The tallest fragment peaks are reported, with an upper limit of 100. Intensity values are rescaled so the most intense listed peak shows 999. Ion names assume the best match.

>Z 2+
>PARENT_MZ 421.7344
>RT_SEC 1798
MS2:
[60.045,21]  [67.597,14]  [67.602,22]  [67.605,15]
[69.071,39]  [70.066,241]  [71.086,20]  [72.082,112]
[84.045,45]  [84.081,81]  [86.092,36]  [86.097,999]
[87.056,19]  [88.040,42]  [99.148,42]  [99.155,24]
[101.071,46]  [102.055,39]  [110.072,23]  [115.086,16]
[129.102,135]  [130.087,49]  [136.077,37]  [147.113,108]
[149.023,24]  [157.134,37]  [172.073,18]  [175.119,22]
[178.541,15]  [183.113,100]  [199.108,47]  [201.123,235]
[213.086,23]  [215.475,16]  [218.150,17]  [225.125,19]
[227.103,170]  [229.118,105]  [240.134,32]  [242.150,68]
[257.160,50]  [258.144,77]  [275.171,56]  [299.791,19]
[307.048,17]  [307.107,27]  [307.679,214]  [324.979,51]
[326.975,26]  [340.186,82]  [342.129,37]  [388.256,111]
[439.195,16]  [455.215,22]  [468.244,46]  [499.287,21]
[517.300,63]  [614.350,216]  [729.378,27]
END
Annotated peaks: 147.113 [y1], 275.171 [y2], 388.256 [y3], 517.300 [y4], 614.350 [y5], 307.679 [y5^2], 729.378 [y6], 229.118 [b2], 455.215 [b4], 129.102 [y1-H2O], 130.087 [y1-NH3], 257.160 [y2-H2O], 258.144 [y2-NH3], 499.287 [y4-H2O], 201.123 [a2], 199.108 [internal PE-CO], 213.086 [internal DP], 227.103 [internal PE], 242.150 [internal IQ], 340.186 [internal PEI], 342.129 [internal DPE], 468.244 [internal PEIQ], 70.066 [immonium P], 84.045 [immonium E-H2O], 84.081 [immonium K-NH3], 86.097 [immonium L/I], 88.040 [immonium D], 101.071 [immonium Q], 102.055 [immonium E]
Possible peptides: {"IDPEIQK": "75%", "LDPEIQK": "25%"}
Leucine and isoleucine cannot be told apart here.

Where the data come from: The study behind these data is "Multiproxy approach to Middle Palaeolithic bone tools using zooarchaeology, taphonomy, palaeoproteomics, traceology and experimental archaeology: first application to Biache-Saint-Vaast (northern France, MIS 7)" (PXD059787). Peptides were produced with trypsin as the protease. The technique used to fragment the peptides was HCD.